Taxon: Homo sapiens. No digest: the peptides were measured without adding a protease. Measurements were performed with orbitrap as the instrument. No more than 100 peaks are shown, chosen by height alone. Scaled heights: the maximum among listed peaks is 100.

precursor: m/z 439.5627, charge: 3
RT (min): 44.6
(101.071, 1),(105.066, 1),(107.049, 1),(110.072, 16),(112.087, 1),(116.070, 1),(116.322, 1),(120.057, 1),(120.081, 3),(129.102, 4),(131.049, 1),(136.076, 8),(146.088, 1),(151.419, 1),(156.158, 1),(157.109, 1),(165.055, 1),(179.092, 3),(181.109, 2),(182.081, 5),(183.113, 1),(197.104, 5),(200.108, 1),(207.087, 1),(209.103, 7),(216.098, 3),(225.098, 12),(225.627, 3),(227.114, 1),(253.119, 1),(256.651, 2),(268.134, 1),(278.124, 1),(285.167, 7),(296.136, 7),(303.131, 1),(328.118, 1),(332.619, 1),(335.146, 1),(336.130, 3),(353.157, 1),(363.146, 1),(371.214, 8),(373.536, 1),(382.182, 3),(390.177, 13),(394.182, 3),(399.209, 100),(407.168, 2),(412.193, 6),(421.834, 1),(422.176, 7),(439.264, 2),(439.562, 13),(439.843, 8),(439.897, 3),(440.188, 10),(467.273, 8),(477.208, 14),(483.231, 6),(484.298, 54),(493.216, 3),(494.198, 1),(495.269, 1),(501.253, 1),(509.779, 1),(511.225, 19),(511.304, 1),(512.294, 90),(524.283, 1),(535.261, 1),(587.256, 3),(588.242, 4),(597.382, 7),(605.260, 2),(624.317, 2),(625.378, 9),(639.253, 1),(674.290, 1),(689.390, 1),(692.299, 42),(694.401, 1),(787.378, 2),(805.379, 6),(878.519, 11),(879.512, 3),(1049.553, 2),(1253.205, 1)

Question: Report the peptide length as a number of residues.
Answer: Number of residues: 11.

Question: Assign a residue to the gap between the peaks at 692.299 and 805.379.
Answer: The peaks are 113.080 apart, matching leucine or isoleucine (L/I) with residue mass 113.084.

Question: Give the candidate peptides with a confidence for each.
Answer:
1. RQNLLSQSHAY, very high

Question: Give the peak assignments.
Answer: 182.081 (y1+ +Y), 253.119 (y2+ +A), 390.177 (y3+ +H), 477.208 (y4+ +S), 605.260 (y5+ +Q), 692.299 (y6+ +S), 805.379 (y7+ +L), 285.167 (b2+ +RQ), 399.209 (b3+ +N), 200.108 (b3++), 512.294 (b4+ +L), 256.651 (b4++), 625.378 (b5+ +L), 587.256 (y5-H2O+), 588.242 (y5-NH3+), 674.290 (y6-H2O+), 787.378 (y7-H2O+), 382.182 (b3-NH3+), 495.269 (b4-NH3+), 694.401 (b6-H2O+), 371.214 (a3+), 484.298 (a4+), 597.382 (a5+), 439.562 (p+++), 181.109 (int. HA-CO), 197.104 (int. SH-CO), 207.087 (int. SH-H2O), 209.103 (int. HA), 216.098 (int. SQ), 225.098 (int. SH), 278.124 (int. SHA-H2O), 296.136 (int. SHA), 303.131 (int. SQS), 335.146 (int. QSH-H2O), 353.157 (int. QSH), 440.188 (int. SQSH), 101.071 (immonium Q), 110.072 (immonium H), 112.087 (immonium R-NH3), 136.076 (immonium Y), 439.897 (p+++ isotope)

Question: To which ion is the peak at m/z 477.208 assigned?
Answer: m/z 477.208 is labelled y4+, which refers to the last 4 residues (SHAY), charge 1+.